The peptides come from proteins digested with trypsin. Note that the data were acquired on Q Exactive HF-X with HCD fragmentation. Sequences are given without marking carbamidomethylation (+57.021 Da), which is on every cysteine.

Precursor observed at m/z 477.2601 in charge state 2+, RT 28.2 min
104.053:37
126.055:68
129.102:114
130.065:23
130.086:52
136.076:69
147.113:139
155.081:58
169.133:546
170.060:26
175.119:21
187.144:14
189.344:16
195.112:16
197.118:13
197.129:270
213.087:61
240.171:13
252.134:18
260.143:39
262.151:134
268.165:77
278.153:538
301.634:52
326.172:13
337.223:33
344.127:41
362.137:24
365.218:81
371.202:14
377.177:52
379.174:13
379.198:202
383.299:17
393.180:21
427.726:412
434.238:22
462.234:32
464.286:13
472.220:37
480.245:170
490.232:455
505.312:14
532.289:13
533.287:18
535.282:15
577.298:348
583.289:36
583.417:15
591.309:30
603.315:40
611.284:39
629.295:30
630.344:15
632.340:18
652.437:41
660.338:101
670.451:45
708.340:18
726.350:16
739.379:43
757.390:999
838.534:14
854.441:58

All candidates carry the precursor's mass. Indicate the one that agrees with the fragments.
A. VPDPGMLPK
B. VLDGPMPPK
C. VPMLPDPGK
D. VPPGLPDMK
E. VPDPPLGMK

Selected: D, VPPGLPDMK. Ion matches (b and y): 6 for A, 3 for B, 6 for C, 12 for D and 7 for E.

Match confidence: 99%
What each peak is: y1 at 147.11 | y2 at 278.15 | y3 at 393.18 | y4 at 490.23 | y5 at 603.32 | y6 at 660.34 | y7 at 757.39 | y7++ at 379.20 | y8 at 854.44 | y8++ at 427.73 | b2 at 197.13 | b5 at 464.29 | y1-H2O at 129.10 | y1-NH3 at 130.09 | y2-H2O at 260.14 | y4-H2O at 472.22 | y7-H2O at 739.38 | a2 at 169.13 | int(PG) at 155.08 | int(PP) at 195.11 | int(PD) at 213.09 | int(PPG) at 252.13 | int(PGL) at 268.17 | int(LPD) at 326.17 | int(PDM) at 344.13 | int(PPGL) at 365.22 | int(PGLPD) at 480.25 | int(PPGLPD) at 577.30 | int(PGLPDM) at 611.28 | Imm-M at 104.05